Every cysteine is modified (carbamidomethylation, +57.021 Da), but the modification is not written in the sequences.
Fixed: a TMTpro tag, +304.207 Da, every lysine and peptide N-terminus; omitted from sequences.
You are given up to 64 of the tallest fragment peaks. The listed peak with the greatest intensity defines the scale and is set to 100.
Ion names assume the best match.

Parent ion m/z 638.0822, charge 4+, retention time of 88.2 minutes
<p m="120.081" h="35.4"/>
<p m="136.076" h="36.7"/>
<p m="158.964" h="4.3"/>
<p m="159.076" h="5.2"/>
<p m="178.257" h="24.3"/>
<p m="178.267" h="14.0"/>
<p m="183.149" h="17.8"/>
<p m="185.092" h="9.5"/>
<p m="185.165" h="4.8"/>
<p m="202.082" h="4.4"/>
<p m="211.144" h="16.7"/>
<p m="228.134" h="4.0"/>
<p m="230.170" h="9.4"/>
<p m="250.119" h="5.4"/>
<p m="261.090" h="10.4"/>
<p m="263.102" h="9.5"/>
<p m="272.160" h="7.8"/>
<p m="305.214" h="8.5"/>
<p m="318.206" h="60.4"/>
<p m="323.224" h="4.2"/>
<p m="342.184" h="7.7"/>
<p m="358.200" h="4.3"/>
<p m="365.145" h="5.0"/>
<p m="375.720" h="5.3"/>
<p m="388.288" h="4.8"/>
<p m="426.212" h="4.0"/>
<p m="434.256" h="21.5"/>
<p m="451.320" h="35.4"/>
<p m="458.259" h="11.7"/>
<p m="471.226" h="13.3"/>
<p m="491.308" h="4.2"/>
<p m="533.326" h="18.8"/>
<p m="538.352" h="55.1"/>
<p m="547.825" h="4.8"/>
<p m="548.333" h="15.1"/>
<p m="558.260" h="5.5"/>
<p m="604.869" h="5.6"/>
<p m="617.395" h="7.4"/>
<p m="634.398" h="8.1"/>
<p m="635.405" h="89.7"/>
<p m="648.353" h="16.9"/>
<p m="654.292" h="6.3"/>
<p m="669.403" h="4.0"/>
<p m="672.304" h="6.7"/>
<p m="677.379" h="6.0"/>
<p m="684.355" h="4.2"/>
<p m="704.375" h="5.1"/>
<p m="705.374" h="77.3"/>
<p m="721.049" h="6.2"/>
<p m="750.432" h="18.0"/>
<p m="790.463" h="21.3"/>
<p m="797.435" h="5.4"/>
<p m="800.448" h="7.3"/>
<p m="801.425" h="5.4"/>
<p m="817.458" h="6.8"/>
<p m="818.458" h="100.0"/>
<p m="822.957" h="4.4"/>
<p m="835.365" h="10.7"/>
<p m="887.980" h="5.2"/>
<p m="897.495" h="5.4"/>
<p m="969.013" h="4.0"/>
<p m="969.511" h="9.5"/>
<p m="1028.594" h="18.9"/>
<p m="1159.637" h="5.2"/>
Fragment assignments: 451.320 is y1 +K, 538.352 is y2 +S, 635.405 is y3 +P, 318.206 is y3^2, 750.432 is y4 +D, 375.720 is y4^2, 897.495 is y5 +F, 434.256 is b1 +E, 533.326 is b2 +V, 648.353 is b3 +N(+0.98), 705.374 is b4 +G, 818.458 is b5 +L, 1028.594 is b7 +PI, 1159.637 is b8 +M, 617.395 is y3-H2O, 800.448 is b5-H2O, 801.425 is b5-NH3, 677.379 is a4, 790.463 is a5, 183.149 is internal LP-CO, 185.092 is internal PS, 202.082 is internal SN, 211.144 is internal LP, 261.090 is internal ME, 263.102 is internal FD, 342.184 is internal PIM, 365.145 is internal SNY, 471.226 is internal PIME, 558.260 is internal PIMES, 672.304 is internal PIMESN, 120.081 is F immonium, 136.076 is Y immonium, 305.214 is whole tag
Rank 1: EVN(+0.98)GLPIMESNYFDPSK
Estimated confidence: confident
PTMs: deamidation on N3; From protein: NADH dehydrogenase [ubiquinone] 1 beta subcomplex subunit 11, mitochondrial (Ndufb11, O09111); Protein positions: 128-144; Protein's organism: Mus musculus; Measured neutral mass: 2548.300 Da; Order not shown by the fragments: P6-I7, E9-Y12

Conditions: Biological source: Mus musculus. Recorded for this sample: material: heart. Proteins were digested with trypsin. Spectra from Orbitrap Fusion Lumos, fragmentation method HCD.